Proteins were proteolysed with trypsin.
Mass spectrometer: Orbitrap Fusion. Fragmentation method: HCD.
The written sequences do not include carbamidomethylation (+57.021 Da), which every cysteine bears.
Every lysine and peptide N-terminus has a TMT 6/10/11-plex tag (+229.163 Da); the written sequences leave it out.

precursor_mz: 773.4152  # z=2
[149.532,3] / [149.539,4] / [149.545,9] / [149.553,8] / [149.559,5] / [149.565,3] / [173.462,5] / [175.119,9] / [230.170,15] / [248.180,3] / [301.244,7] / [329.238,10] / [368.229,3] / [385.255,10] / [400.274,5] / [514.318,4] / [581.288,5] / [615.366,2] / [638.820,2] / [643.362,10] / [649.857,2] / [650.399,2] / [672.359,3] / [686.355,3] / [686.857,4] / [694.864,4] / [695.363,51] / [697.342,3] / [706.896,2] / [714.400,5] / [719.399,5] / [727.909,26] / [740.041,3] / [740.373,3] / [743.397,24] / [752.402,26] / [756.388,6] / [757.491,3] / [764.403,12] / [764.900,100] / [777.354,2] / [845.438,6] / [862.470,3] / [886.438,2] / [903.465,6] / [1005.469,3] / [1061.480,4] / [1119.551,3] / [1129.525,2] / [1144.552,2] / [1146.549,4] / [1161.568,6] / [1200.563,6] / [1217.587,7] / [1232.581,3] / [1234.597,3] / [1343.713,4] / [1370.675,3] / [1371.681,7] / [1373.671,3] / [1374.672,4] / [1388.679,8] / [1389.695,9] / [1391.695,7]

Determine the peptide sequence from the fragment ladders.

The uncharged mass of the precursor at m/z 773.4152 (2+) is 1544.816 Da.

y series, read from the C-terminus, beginning at water plus a proton (19.018):
y1 175.119: +156.101 = R
y3 385.255: +210.136 = a gap consistent with L/I + P
y? 903.465: +518.210 = an open gap
y? 1146.549: +243.084 = a gap consistent with D + Q, or E + N, or G + W
y? 1217.587: +71.038 = A
Taking the last y ion from MH+ leaves 328.24 = V with the terminal +229.16

b ladder (N-terminus first), start = proton (1.007):
b1 329.238: +328.231 = V with the terminal +229.16
b2 400.274: +71.036 = A
b3 514.318: +114.044 = N
b4 643.362: +129.044 = E
b5 714.400: +71.038 = A
b6 845.438: +131.038 = M
b7 1005.469: +160.031 = C(+57.02)
b8 1161.568: +156.099 = R
MH+ - H2O - last b ion: 366.24 = an open gap

What the steps support is VANEAMCR(210.136 Da)R; they leave the rest open.

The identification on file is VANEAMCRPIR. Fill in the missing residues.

210.136: PI, 210.137 by calculation
Calculated mass 1544.812 Da; observed 1544.816 Da.

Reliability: confident
Ion assignments: precursor-NH3^2 764.900; whole tag 230.170; precursor-H2O^2 764.403; y3 385.255; b1 329.238; b4 643.362; y1 175.119; y10 1217.587; a1 301.244; y7 903.465; y10-NH3 1200.563; b8 1161.568; b6 845.438; b8^2 581.288; b2 400.274; b5 714.400; b3 514.318; b10^2 13C 686.857; y9 1146.549; b10^2 686.355; y3-NH3 368.229; b7 1005.469; a4 615.366; y7-NH3 886.438; y9-NH3 1129.525; b8-NH3 1144.552